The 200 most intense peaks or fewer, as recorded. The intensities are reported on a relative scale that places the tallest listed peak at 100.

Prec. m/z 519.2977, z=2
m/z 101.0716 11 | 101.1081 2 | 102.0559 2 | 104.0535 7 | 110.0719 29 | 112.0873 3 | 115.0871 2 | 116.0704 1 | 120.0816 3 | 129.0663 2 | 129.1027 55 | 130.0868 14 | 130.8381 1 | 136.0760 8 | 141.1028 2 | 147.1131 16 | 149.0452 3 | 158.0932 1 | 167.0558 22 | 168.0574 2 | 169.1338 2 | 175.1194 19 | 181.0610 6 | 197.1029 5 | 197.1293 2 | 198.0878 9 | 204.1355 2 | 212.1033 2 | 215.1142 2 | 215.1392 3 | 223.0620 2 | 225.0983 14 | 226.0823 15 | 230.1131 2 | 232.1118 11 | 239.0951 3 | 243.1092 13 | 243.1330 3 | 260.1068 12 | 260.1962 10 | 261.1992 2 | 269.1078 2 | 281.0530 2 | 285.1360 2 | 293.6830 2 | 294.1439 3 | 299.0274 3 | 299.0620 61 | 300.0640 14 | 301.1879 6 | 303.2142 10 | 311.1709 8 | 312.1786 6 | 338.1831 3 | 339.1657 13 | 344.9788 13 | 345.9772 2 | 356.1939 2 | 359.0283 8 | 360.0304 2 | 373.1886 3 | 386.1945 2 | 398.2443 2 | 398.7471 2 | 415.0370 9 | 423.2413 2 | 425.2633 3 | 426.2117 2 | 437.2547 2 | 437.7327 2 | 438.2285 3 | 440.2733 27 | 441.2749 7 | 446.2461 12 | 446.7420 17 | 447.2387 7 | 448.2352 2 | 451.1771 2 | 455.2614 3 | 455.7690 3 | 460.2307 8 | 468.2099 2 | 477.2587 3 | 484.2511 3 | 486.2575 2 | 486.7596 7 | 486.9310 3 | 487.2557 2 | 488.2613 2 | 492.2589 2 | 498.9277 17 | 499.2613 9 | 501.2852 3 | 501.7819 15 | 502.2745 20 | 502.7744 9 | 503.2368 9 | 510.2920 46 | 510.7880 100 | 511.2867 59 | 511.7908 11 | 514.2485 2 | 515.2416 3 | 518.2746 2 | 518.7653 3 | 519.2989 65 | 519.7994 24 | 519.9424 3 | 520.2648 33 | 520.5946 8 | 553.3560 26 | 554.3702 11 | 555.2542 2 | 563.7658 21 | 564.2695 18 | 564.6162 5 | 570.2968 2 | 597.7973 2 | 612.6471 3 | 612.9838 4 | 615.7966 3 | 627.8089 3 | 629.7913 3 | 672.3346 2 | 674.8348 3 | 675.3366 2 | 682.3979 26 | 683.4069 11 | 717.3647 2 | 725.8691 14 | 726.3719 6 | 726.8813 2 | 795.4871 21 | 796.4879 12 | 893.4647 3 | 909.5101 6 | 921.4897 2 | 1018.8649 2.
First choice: QNLEIHRK
Confidence: secure
Cleavages seen: 7 of 7
Protein: RNA-binding protein 6 (RBM6, P78332)
Protein positions: 982-989
Taxon: Homo sapiens
Neutral mass: 1036.581 Da
Order not fixed by the main ion series: none
Explained peaks:
p-NH3^2: 510.7880
p^2: 519.2989
p-NH3^2 M+1: 511.2867
y1-H2O: 129.1027
p-H2O^2: 510.2920
imm. H: 110.0719
y3: 440.2733
y5: 682.3979
y4: 553.3560
p^2 M+1: 519.7994
y6: 795.4871
y1: 147.1131
b2-NH3: 226.0823
y1-NH3: 130.0868
b2-H2O: 225.0983
b2: 243.1092
b3-NH3: 339.1657
y6 M+1: 796.4879
b7^2: 446.2461
p-NH3^2 M+2: 511.7908
a1: 101.0716
y5 M+1: 683.4069
y2: 303.2142
y3 M+1: 441.2749
y7: 909.5101
internal LE: 243.1330
b3-H2O: 338.1831
internal LE-CO: 215.1392
imm. R-NH3: 112.0873
y7^2: 455.2614
imm. E: 102.0559
imm. K: 101.1081
b6-H2O: 717.3647
b4-NH3: 468.2099
b7-NH3^2: 437.7327
y6^2: 398.2443
b3: 356.1939
a2: 215.1142
y3-NH3: 423.2413

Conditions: The sample was sourced from Homo sapiens. The data were collected using HCD fragmentation.